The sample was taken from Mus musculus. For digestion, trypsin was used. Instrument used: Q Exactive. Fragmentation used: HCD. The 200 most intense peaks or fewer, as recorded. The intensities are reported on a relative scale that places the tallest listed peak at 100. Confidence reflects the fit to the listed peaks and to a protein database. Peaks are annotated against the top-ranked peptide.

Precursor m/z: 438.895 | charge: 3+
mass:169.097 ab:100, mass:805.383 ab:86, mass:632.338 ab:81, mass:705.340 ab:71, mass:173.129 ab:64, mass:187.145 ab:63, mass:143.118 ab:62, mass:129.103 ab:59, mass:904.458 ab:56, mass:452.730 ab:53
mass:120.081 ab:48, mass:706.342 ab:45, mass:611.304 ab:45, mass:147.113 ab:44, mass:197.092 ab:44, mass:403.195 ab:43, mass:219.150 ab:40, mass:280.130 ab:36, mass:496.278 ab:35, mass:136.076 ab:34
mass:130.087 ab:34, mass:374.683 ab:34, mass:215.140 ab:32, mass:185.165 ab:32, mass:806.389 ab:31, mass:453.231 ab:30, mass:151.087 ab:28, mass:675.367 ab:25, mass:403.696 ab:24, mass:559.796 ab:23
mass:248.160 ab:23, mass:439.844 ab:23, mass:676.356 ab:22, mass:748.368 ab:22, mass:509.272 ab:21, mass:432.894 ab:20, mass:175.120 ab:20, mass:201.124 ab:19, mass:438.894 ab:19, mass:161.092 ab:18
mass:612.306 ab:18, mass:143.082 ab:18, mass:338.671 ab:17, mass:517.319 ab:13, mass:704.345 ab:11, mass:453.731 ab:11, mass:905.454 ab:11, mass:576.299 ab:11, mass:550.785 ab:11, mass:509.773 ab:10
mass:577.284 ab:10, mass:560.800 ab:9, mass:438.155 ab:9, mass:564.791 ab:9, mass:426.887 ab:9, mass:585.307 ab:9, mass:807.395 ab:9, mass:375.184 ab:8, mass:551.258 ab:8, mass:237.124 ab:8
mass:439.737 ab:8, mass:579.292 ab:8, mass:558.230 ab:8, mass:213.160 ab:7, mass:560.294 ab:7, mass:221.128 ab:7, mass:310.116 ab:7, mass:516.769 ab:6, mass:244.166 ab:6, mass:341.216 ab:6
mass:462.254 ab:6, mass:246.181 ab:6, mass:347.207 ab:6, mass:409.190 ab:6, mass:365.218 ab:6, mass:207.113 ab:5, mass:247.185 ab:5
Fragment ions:
147.113	y1 +K
248.160	y2 +T
748.368	b6
805.383	b7 +G
904.458	b8 +V
129.103	y1-H2O
130.087	y1-NH3
432.894	precursor-H2O+++
438.894	precursor+++
120.081	immonium F
136.076	immonium Y
806.389	b7 13C
807.395	b7 13C2
905.454	b8 13C
Candidates, best first:
  C(cam)LFVDLGVYTK [85%]
Chemical formula: C61H95N13O17S; Explained intensity: 26%; Protein: DNA-directed primase/polymerase protein (Primpol, Q6P1E7); Residues: 258-268; Organism: Mus musculus; Order taken from the database: C1-L6